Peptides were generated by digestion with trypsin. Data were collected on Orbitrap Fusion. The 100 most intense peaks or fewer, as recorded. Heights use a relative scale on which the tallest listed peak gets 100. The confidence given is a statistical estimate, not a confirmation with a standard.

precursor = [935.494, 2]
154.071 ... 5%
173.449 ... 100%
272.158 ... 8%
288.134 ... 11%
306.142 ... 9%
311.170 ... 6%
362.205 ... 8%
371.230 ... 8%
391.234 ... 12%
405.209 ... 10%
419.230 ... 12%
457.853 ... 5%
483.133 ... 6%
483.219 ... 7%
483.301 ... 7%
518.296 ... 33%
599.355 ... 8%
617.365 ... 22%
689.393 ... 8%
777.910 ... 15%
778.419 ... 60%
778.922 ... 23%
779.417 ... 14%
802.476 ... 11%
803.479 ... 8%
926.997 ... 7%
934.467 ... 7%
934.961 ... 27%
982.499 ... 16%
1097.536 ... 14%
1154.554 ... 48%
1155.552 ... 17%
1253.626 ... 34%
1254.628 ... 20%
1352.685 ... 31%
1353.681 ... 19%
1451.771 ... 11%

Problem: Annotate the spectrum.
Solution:
| m/z | ion |
|---|---|
| 362.205 | y4 |
| 982.499 | y11 |
| 1097.536 | y12 +D |
| 1154.554 | y13 +G |
| 1451.771 | y16 +VVV |
| 306.142 | b3 +FSA |
| 419.230 | b4 +L |
| 518.296 | b5 +V |
| 617.365 | b6 +V |
| 1253.626 | b13 |
| 1352.685 | b14 +V |
| 288.134 | b3-H2O |
| 599.355 | b6-H2O |
| 391.234 | a4 |
| 926.997 | precursor-NH3++ |
| 272.158 | internal SAL |
| 371.230 | internal SALV |
| 1155.552 | y13 iso1 |
| 1254.628 | b13 iso1 |
| 1353.681 | b14 iso1 |

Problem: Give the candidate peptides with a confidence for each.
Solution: FSALVVVGDGNGHVGVGTGK
Conf.: near certain, 99%
Lower-ranked matches: none in contention

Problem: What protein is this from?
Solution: Small ribosomal subunit protein uS5 (rpsE, C0CVH0, [Clostridium] asparagiforme), residues 35 to 54.

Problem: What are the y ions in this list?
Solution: y4, y11, y12, y13 and y16.

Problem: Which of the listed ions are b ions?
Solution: b3, b4, b5, b6, b13 and b14.

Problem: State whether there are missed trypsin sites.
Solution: No missed cleavages.